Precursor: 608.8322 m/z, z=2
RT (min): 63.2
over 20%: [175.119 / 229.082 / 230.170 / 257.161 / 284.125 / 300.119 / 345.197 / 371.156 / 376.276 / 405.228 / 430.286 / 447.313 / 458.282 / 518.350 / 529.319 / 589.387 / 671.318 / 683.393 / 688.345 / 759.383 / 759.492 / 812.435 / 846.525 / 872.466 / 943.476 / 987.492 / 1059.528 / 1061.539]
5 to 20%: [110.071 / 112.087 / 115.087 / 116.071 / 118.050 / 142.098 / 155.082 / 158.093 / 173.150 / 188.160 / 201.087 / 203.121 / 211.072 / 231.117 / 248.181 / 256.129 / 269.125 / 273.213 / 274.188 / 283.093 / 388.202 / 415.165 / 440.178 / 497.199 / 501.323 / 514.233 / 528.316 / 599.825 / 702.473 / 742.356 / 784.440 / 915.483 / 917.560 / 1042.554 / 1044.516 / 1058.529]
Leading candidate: [TMT6plex]-DIAPGEMVR
Est. probability: 99%
Mods: a TMT 6/10/11-plex tag on the N-terminus
Elemental formula: C49[13C]4H90N13[15N]O16S
Monoisotopic mass: 1215.6484 Da
Bonds covered: 7 of 8
Precursor neutral mass: 1215.650 Da
Ions assigned: 112.087 -> imm(R-NH3), 155.082 -> PG internal, 158.093 -> y1-NH3, 175.119 -> y1, 203.121 -> MV-CO internal, 230.170 -> intact tag, 231.117 -> MV internal, 257.161 -> y2-NH3, 274.188 -> y2, 284.125 -> PGE internal, 345.197 -> b1, 388.202 -> y3-NH3, 405.228 -> y3, 415.165 -> PGEM internal, 430.286 -> a2, 458.282 -> b2, 501.323 -> a3, 514.233 -> PGEMV internal, 529.319 -> b3, 599.825 -> precursor-H2O^2, 671.318 -> y6-NH3, 683.393 -> b5, 688.345 -> y6, 742.356 -> y7-NH3, 759.383 -> y7, 784.440 -> a6, 812.435 -> b6, 872.466 -> y8, 915.483 -> a7, 943.476 -> b7, 1042.554 -> b8

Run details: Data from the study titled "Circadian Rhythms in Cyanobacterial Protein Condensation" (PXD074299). Sample: Synechococcus elongatus PCC 7942 = FACHB-805. Experimental condition: strain: PCC 7942; time: dawn; extract: soluble supernatant fraction. Proteolytic enzyme: trypsin. Fragmentation by HCD; spectra measured on Orbitrap Fusion Lumos.